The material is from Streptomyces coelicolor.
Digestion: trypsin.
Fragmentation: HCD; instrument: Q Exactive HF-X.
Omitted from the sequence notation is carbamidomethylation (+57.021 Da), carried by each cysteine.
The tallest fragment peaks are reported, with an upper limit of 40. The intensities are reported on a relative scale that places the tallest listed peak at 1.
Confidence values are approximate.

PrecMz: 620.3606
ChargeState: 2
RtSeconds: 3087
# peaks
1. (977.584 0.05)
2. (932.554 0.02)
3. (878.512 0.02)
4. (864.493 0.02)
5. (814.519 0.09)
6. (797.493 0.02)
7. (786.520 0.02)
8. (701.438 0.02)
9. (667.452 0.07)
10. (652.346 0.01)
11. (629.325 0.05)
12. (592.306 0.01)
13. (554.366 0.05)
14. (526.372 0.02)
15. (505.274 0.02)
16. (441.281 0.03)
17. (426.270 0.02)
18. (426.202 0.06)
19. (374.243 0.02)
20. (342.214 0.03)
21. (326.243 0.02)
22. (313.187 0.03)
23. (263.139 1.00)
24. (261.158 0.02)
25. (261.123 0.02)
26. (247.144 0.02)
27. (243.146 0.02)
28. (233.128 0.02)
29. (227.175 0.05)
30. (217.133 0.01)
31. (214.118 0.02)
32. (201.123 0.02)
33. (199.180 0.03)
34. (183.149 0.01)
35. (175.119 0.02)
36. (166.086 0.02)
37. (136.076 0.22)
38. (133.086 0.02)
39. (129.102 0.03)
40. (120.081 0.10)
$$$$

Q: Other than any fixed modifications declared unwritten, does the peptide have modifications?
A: The answer is no.

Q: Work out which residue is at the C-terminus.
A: Phenylalanine, i.e. F.

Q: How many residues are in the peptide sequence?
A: Peptide length = 10 residues.

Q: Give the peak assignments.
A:
m/z 166.086: y1 +F
m/z 263.139: y2 +P
m/z 426.202: y3 +Y
m/z 243.146: b2 +KN
m/z 342.214: b3 +V
m/z 441.281: b4 +V
m/z 554.366: b5 +L
m/z 667.452: b6 +L
m/z 814.519: b7 +F
m/z 977.584: b8 +Y
m/z 797.493: b7-NH3
m/z 526.372: a5
m/z 786.520: a7
m/z 199.180: internal LL-CO
m/z 214.118: internal NV
m/z 227.175: internal LL
m/z 233.128: internal YP-CO
m/z 261.123: internal YP
m/z 261.158: internal LF
m/z 313.187: internal NVV
m/z 326.243: internal VLL
m/z 374.243: internal LLF
m/z 426.270: internal NVVL
m/z 120.081: immonium F
m/z 136.076: immonium Y

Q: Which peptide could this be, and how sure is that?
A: {"KNVVLLFYPF": "99%"}

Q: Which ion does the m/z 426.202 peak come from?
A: You are looking at y3 at m/z 426.202, which corresponds to the last 3 residues (YPF), charge 1+.

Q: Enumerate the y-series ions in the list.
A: y1, y2 and y3.